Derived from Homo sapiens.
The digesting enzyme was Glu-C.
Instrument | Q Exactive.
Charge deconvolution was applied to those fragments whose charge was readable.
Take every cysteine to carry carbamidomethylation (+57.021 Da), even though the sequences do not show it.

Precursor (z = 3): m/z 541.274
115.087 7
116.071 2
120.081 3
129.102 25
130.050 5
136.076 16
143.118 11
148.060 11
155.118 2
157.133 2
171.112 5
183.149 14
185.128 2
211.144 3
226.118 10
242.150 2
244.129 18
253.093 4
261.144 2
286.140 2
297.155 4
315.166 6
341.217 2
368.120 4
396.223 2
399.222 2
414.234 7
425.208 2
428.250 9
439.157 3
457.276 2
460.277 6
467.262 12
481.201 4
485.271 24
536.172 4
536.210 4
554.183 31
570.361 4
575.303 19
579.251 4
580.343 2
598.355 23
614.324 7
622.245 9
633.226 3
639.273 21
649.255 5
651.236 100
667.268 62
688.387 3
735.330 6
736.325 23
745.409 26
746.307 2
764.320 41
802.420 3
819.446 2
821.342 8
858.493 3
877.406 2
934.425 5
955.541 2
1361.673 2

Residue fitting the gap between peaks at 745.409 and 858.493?
With a residue mass of 113.084, leucine or isoleucine (L/I) matches the gap of 113.084.

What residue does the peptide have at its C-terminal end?
E, that is, glutamate.

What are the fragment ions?
mz,ion
148.060,y1 +E
261.144,y2 +L
460.277,y4 +KA
575.303,y5 +D
688.387,y6 +I
745.409,y7 +G
858.493,y8 +I
955.541,y9 +P
439.157,b4
554.183,b5 +D
667.268,b6 +I
764.320,b7 +P
877.406,b8 +I
934.425,b9 +G
1361.673,b13
130.050,y1-H2O
536.172,b5-H2O
649.255,b6-H2O
746.307,b7-H2O
639.273,a6
736.325,a7
286.140,internal-GID
315.166,internal-DKA
368.120,internal-DHD
399.222,internal-IGID
414.234,internal-GIDK
428.250,internal-IDKA
481.201,internal-DHDI

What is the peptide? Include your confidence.
GEDHDIPIGIDKALE
Match confidence: firm

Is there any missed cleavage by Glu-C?
1 skipped, after E2.